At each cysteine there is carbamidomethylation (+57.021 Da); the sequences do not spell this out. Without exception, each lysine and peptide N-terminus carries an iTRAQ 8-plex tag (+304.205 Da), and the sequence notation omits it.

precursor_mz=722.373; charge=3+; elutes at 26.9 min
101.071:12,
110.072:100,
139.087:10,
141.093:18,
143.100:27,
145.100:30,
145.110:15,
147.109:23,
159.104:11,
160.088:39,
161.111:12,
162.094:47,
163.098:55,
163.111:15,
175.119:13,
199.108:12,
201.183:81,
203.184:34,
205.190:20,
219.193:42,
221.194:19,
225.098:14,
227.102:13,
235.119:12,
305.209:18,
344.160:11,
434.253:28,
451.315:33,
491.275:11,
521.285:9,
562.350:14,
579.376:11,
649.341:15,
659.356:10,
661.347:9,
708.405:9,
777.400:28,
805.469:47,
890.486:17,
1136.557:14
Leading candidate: ESQQLMDSHPEQK
Estimated probability: 99%
Calculated monoisotopic mass: 2164.1044 Da; Measured neutral mass: 2164.097 Da; Residues the ladder does not order: M6-D7, S8-H9, P10-E11
Ion assignments:
m/z 101.071: imm(Q)
m/z 110.072: imm(H)
m/z 305.209: cleaved tag
m/z 434.253: b1
m/z 451.315: y1
m/z 521.285: b2
m/z 562.350: y2-NH3
m/z 579.376: y2
m/z 649.341: b3
m/z 777.400: b4
m/z 805.469: y4
m/z 890.486: b5
m/z 1136.557: b7

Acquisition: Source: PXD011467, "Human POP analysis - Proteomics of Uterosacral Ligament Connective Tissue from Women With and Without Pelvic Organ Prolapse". Organism: Homo sapiens. The sample: material: uterosacral ligament connective tissue. Digestion enzyme: trypsin. Spectra were acquired on Q Exactive.